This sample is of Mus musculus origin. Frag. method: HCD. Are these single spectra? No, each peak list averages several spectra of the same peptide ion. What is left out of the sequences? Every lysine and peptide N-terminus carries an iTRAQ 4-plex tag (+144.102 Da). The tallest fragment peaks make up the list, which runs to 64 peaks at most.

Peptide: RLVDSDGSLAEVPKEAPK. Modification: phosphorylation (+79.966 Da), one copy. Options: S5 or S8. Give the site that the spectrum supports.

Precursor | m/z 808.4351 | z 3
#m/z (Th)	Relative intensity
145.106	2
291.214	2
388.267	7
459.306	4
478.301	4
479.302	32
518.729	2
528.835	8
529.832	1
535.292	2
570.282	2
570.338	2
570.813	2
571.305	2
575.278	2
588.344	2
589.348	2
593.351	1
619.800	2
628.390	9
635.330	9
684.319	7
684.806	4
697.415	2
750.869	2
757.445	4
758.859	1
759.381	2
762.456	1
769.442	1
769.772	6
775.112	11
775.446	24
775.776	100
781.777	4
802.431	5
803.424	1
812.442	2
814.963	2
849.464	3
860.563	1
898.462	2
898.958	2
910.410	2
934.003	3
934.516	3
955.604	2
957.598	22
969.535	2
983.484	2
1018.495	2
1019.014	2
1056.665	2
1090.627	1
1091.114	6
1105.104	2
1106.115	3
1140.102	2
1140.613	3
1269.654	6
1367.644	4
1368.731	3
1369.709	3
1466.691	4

Ion evidence (y12²⁺ at 757.445, y13²⁺ at 814.963 and b6 at 910.410) fits S5, not S8. S5 carries the modification: RLVDS[+79.9663]DGSLAEVPKEAPK.

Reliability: 0.95
What each peak is:
mz,ion
291.214,y1
388.267,y2
459.306,y3
588.344,y4
957.598,y6
479.302,y6²⁺
1056.665,y7
528.835,y7²⁺
593.351,y8²⁺
757.445,y12²⁺
814.963,y13²⁺
898.462,y14²⁺
628.390,b4
910.410,b6
619.800,b10²⁺
1367.644,b11
684.319,b11²⁺
1466.691,b12
570.338,y4-H2O
849.464,y14-H3PO4²⁺
697.415,b5-H3PO4
812.442,b6-H3PO4
518.729,b8-H2O²⁺
535.292,b9-H3PO4²⁺
575.278,b9-H2O²⁺
1140.613,b10-H3PO4
570.813,b10-H3PO4²⁺
1269.654,b11-H3PO4
635.330,b11-H3PO4²⁺
1368.731,b12-H3PO4
934.003,b15-H3PO4²⁺
969.535,b16-H3PO4²⁺
775.776,precursor-H3PO4³⁺
802.431,precursor-H2O³⁺
145.106,cleaved tag
571.305,b10-H3PO4²⁺ M+1
898.958,y14²⁺ M+1
934.516,b15-H3PO4²⁺ M+1